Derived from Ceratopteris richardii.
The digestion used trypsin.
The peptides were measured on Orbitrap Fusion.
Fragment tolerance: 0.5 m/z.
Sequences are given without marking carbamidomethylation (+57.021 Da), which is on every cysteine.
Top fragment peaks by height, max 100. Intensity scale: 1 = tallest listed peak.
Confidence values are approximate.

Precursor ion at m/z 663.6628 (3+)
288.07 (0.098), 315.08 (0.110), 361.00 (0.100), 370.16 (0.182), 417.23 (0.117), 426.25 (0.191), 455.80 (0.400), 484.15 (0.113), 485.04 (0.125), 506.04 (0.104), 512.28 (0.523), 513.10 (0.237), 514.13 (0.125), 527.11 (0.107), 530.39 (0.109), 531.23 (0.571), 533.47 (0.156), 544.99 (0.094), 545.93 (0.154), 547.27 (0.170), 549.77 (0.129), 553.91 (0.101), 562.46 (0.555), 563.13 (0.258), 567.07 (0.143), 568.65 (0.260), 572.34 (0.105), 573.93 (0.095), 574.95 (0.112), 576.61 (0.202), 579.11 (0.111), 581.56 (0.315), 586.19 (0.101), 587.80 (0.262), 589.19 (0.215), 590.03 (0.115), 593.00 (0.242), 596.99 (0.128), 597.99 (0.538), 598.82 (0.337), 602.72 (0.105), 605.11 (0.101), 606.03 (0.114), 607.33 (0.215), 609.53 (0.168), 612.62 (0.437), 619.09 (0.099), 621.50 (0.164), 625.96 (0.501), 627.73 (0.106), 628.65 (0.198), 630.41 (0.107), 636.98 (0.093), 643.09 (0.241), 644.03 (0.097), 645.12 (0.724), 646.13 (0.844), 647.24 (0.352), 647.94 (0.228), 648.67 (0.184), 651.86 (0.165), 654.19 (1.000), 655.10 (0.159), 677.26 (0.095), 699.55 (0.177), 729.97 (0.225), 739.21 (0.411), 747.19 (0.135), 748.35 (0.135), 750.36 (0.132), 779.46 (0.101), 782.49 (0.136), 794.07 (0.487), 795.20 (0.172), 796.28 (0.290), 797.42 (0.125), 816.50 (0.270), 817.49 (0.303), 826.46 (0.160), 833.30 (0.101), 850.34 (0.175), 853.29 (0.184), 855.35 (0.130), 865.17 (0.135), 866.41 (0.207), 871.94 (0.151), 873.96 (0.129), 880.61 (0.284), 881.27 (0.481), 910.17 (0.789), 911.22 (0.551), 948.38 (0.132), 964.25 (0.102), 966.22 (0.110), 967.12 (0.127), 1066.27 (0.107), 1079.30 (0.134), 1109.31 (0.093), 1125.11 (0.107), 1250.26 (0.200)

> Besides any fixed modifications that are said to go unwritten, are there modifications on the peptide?
None to report.

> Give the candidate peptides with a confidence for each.
LDPSSFFATIGGGPESPGPR, probability 99%

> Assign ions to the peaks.
426.25 = y4; 455.80 = y10++; 512.28 = y11++; 531.23 = b10-H2O++; 562.46 = y12++; 568.65 = b11++; 597.99 = y13++; 625.96 = b13++; 739.21 = y7; 782.49 = b16++; 794.07 = b7; 795.20 = b7 M+1; 796.28 = y8; 797.42 = y8 M+1; 853.29 = y9; 865.17 = b8; 881.27 = y18++; 910.17 = y10; 911.22 = y10 M+1; 966.22 = b9; 1079.30 = b10

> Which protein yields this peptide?
Uncharacterized protein (KP509_18G038300, A0A8T2STD8), residues 118 to 137.

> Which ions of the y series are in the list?
y4, y7, y8, y9, y10, y11, y12, y13 and y18.

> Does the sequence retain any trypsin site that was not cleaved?
Missed sites: 0.